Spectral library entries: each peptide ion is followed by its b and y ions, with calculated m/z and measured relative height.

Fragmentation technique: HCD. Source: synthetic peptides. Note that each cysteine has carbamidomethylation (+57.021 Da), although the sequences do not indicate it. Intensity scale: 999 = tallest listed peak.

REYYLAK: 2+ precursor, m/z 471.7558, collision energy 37
	147.1128 ... 410 <y1>
	218.1499 ... 250 <y2>
	286.1510 ... 70 <b2>
	331.2340 ... 30 <y3>
	449.2143 ... 420 <b3>
	612.2776 ... 999 <b4>
	725.3617 ... 519 <b5>
	796.3988 ... 150 <b6>

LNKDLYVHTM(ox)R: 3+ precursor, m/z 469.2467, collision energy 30
	175.1190 ... 160 <y1>
	280.6341 ... 529 <y4(2+)>
	322.1544 ... 100 <y2>
	330.1683 ... 200 <y5(2+)>
	356.2292 ... 130 <b3>
	374.2054 ... 20 <b6(2+)>
	423.2020 ... 659 <y3>
	468.2420 ... 250 <y7(2+)>
	471.2562 ... 260 <b4>
	492.2691 ... 100 <b8(2+)>
	525.7555 ... 999 <y8(2+)>
	560.2609 ... 989 <y4>
	584.3402 ... 210 <b5>
	589.8030 ... 200 <y9(2+)>
	646.8244 ... 529 <y10(2+)>
	659.3293 ... 470 <y5>
	747.4036 ... 300 <b6>
	822.3927 ... 210 <y6>
	846.4720 ... 180 <b7>
	935.4767 ... 90 <y7>
	1050.5037 ... 80 <y8>

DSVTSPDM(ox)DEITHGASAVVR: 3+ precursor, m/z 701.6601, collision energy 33
	175.1190 ... 190 <y1>
	203.0663 ... 280 <b2>
	274.1874 ... 90 <y2>
	302.1347 ... 120 <b3>
	373.2558 ... 30 <y3>
	398.7249 ... 130 <y8(2+)>
	403.1823 ... 170 <b4>
	444.2929 ... 30 <y4>
	449.2487 ... 70 <y9(2+)>
	505.7907 ... 60 <y10(2+)>
	531.3250 ... 120 <y5>
	570.3120 ... 70 <y11(2+)>
	602.3621 ... 110 <y6>
	627.8255 ... 70 <y12(2+)>
	659.3835 ... 579 <y7>
	701.3432 ... 599 <y13(2+)>
	758.8566 ... 200 <y14(2+)>
	796.4424 ... 470 <y8>
	807.3831 ... 999 <y15(2+)>
	850.8990 ... 380 <y16(2+)>
	897.4901 ... 709 <y9>
	901.4229 ... 230 <y17(2+)>
	1010.5742 ... 250 <y10>
	1139.6167 ... 140 <y11>
	1254.6437 ... 60 <y12>

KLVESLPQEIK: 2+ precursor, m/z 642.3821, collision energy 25
	147.1128 ... 160 <y1>
	242.1863 ... 220 <b2>
	260.1969 ... 240 <y2>
	341.2547 ... 160 <b3>
	389.2395 ... 40 <y3>
	448.2660 ... 20 <b8(2+)>
	470.2973 ... 80 <b4>
	512.7873 ... 90 <b9(2+)>
	557.3293 ... 40 <b5>
	569.3293 ... 10 <b10(2+)>
	614.3508 ... 500 <y5>
	670.4134 ... 280 <b6>
	727.4349 ... 130 <y6>
	767.4662 ... 20 <b7>
	814.4669 ... 330 <y7>
	895.5247 ... 70 <b8>
	943.5095 ... 500 <y8>
	1024.5674 ... 380 <b9>
	1042.5779 ... 999 <y9>
	1137.6514 ... 160 <b10>
	1155.6620 ... 519 <y10>

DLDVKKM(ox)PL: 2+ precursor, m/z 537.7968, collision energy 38
	132.1019 ... 50 <y1>
	229.1183 ... 500 <b2>
	229.1547 ... 999 <y2>
	344.1452 ... 689 <b3>
	366.2278 ... 60 <y6(2+)>
	376.1901 ... 170 <y3>
	423.7413 ... 100 <y7(2+)>
	443.2137 ... 90 <b4>
	504.2850 ... 120 <y4>
	632.3800 ... 190 <y5>
	699.4036 ... 160 <b6>
	731.4484 ... 110 <y6>
	846.4753 ... 200 <y7>

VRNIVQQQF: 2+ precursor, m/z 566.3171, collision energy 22
	166.0863 ... 140 <y1>
	256.1768 ... 60 <b2>
	294.1448 ... 270 <y2>
	355.7190 ... 80 <b6(2+)>
	370.2197 ... 30 <b3>
	419.7483 ... 330 <b7(2+)>
	422.2034 ... 190 <y3>
	483.3038 ... 260 <b4>
	483.7776 ... 889 <b8(2+)>
	550.2620 ... 260 <y4>
	582.3722 ... 999 <b5>
	649.3304 ... 90 <y5>
	710.4308 ... 729 <b6>
	838.4894 ... 569 <b7>
	876.4574 ... 40 <y7>
	966.5479 ... 140 <b8>

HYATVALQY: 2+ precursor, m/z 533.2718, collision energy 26
	182.0812 ... 260 <y1>
	301.1295 ... 40 <b2>
	310.1397 ... 140 <y2>
	322.1635 ... 170 <b6(2+)>
	372.1666 ... 20 <b3>
	378.7056 ... 160 <b7(2+)>
	423.2238 ... 20 <y3>
	473.2143 ... 30 <b4>
	572.2827 ... 160 <b5>
	643.3198 ... 999 <b6>
	756.4039 ... 410 <b7>
	884.4625 ... 200 <b8>

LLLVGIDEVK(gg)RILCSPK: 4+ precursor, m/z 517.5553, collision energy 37
	147.1128 ... 130 <y1>
	227.1754 ... 370 <b2>
	244.1656 ... 380 <y2>
	331.1976 ... 150 <y3>
	340.2595 ... 60 <b3>
	491.2282 ... 80 <y4>
	558.3214 ... 120 <y8(2+)>
	604.3123 ... 70 <y5>
	607.8555 ... 120 <y9(2+)>
	672.3768 ... 210 <y10(2+)>
	717.3964 ... 30 <y6>
	729.8903 ... 509 <y11(2+)>
	786.4323 ... 150 <y12(2+)>
	814.9431 ... 999 <y13(2+)>
	853.5029 ... 60 <b8>
	864.4773 ... 370 <y14(2+)>
	873.4975 ... 40 <y7>
	1115.6354 ... 50 <y8>

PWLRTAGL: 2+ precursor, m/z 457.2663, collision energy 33
	132.1019 ... 160 <y1>
	189.1234 ... 80 <y2>
	284.1393 ... 130 <b2>
	327.6897 ... 20 <b5(2+)>
	363.2083 ... 20 <b6(2+)>
	517.3093 ... 170 <y5>
	553.3245 ... 20 <b4>
	630.3933 ... 789 <y6>
	725.4093 ... 30 <b6>
	782.4308 ... 80 <b7>
	816.4727 ... 999 <y7>

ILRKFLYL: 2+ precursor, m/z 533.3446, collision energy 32
	132.1019 ... 260 <y1>
	227.1754 ... 80 <b2>
	295.1652 ... 679 <y2>
	329.7236 ... 70 <b5(2+)>
	383.2765 ... 120 <b3>
	386.2656 ... 260 <b6(2+)>
	467.7973 ... 539 <b7(2+)>
	476.8026 ... 360 <y7(2+)>
	511.3715 ... 150 <b4>
	658.4399 ... 410 <b5>
	771.5240 ... 999 <b6>
	839.5138 ... 90 <y6>
	934.5873 ... 280 <b7>
	952.5978 ... 210 <y7>

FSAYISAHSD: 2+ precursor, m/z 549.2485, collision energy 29
	235.1077 ... 729 <b2>
	306.1448 ... 220 <b3>
	358.1357 ... 490 <y3>
	429.1729 ... 150 <y4>
	469.2082 ... 140 <b4>
	516.2049 ... 849 <y5>
	629.2889 ... 939 <y6>
	792.3522 ... 669 <y7>
	863.3893 ... 999 <y8>
	950.4214 ... 549 <y9>

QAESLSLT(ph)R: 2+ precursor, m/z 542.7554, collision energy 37
	175.1190 ... 999 <y1>
	200.1030 ... 549 <b2>
	329.1456 ... 240 <b3>
	556.2491 ... 699 <y4>
	669.3331 ... 200 <y5>
	756.3652 ... 310 <y6>

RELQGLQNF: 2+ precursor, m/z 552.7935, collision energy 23
	166.0863 ... 490 <y1>
	280.1292 ... 529 <y2>
	286.1510 ... 30 <b2>
	292.6612 ... 20 <b5(2+)>
	349.2032 ... 130 <b6(2+)>
	399.2350 ... 110 <b3>
	408.1878 ... 200 <y3>
	413.2325 ... 120 <b7(2+)>
	470.2540 ... 440 <b8(2+)>
	521.2719 ... 60 <y4>
	527.2936 ... 340 <b4>
	578.2933 ... 70 <y5>
	584.3151 ... 140 <b5>
	697.3992 ... 709 <b6>
	706.3519 ... 40 <y6>
	825.4577 ... 999 <b7>
	939.5007 ... 370 <b8>